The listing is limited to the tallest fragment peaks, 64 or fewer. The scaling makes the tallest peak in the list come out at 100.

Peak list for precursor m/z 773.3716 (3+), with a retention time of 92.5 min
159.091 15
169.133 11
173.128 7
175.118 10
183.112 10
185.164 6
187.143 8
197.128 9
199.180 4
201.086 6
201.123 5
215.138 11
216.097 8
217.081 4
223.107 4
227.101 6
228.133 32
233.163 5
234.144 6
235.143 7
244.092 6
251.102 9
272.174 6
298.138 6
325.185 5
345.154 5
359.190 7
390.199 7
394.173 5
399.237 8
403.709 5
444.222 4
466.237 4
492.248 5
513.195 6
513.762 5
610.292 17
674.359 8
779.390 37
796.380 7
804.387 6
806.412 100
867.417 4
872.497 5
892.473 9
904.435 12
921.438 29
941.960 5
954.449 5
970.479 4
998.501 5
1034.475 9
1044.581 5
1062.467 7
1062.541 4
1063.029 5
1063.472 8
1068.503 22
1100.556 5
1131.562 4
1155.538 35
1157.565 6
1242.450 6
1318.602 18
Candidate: VSDTYSGPSSLSSSALPEATAYK, probability 0.60; anything else, probability 0.40
Precursor neutral mass: 2317.093 Da
Interpreted peaks: 779.39 y7, 892.47 y8, 390.20 y7 2+

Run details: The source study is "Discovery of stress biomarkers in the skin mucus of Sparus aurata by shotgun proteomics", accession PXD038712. Sample species: Sparus aurata. Conditions of this sample: material: skin mucus; treatment: hypoxia. Enzymatic digestion was performed using trypsin. Tandem mass spectra were obtained on Q Exactive.